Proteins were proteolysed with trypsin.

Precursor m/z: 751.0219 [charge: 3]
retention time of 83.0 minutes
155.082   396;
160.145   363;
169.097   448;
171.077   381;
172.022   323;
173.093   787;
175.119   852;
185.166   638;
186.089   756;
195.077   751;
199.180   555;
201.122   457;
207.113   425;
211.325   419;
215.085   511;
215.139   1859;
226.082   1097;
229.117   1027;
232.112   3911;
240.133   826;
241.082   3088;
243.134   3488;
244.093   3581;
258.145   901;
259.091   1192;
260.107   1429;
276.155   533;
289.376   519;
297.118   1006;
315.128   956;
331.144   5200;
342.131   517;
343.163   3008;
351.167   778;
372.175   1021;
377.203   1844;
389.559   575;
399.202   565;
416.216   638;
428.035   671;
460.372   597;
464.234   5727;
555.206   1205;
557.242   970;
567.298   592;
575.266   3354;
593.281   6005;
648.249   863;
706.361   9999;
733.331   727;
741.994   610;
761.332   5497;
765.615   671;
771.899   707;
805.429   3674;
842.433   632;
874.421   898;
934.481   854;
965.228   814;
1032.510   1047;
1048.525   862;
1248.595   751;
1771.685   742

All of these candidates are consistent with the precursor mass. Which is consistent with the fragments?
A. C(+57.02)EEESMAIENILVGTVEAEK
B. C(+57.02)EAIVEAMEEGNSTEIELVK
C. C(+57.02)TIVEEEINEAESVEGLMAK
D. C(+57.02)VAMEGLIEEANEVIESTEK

It's D: C(+57.02)VAMEGLIEEANEVIESTEK.

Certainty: confident
Marked peaks: 186.089 is internal AN | 201.122 is internal EV-CO | 215.139 is internal IE-CO | 226.082 is internal NE-H2O | 229.117 is internal EV | 232.112 is a2 | 241.082 is internal EE-H2O | 243.134 is internal IE | 244.093 is internal NE | 258.145 is y2-H2O | 259.091 is internal EE | 260.107 is b2 | 276.155 is y2 | 297.118 is internal EAN-H2O | 315.128 is internal EAN | 331.144 is b3 | 343.163 is internal NEV | 372.175 is internal IEE | 377.203 is y3 | 464.234 is y4 | 575.266 is y5-H2O | 593.281 is y5 | 648.249 is b6 | 706.361 is y6 | 761.332 is b7 | 805.429 is y7 | 874.421 is b8 | 934.481 is y8 | 1048.525 is y9 | 1248.595 is y11